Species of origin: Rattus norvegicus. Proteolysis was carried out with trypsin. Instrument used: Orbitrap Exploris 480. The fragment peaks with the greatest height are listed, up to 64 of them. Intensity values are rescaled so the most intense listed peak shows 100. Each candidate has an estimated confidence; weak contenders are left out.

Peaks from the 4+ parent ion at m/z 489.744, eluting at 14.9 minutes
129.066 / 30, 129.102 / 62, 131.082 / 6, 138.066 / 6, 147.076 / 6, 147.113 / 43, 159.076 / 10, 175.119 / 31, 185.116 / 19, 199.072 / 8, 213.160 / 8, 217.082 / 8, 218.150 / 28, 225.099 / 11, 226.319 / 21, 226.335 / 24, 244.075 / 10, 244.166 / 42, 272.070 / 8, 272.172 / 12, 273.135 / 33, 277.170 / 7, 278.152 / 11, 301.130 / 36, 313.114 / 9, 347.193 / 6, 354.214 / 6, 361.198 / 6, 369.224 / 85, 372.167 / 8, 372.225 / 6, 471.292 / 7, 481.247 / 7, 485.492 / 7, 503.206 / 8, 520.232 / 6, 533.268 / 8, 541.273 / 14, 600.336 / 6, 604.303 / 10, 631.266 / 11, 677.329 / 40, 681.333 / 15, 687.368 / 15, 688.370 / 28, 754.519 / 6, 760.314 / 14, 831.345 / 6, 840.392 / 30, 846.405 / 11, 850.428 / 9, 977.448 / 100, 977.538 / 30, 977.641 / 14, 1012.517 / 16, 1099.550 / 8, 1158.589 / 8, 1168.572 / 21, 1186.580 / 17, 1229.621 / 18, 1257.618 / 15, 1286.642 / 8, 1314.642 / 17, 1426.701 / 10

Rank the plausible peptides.
TRRPKEEDSSAGTGDPPR
Assignment confidence: 99%
Other candidates: none

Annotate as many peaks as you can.
y1+ (175.119); y3++ (185.116); y2+ (272.172); y3+ (369.224); precursor-NH3++++ (485.492); y5+ (541.273); y7-H2O+ (681.333); y9-NH3+ (840.392); b8+ (1012.517); b9+ (1099.550); a10+ (1158.589); b10-H2O+ (1168.572); b10+ (1186.580); a11+ (1229.621); b11+ (1257.618); a12+ (1286.642); b12+ (1314.642)

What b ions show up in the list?
b8, b9, b10, b11 and b12.

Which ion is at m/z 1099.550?
That's b9+ at m/z 1099.550, in other words the first 9 residues (TRRPKEEDS), charge 1+.

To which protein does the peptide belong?
Ubiquitin carboxyl-terminal hydrolase (Usp5, A6ILL7), residues 76 to 93.

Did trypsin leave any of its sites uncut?
2 skipped, after R2 and K5.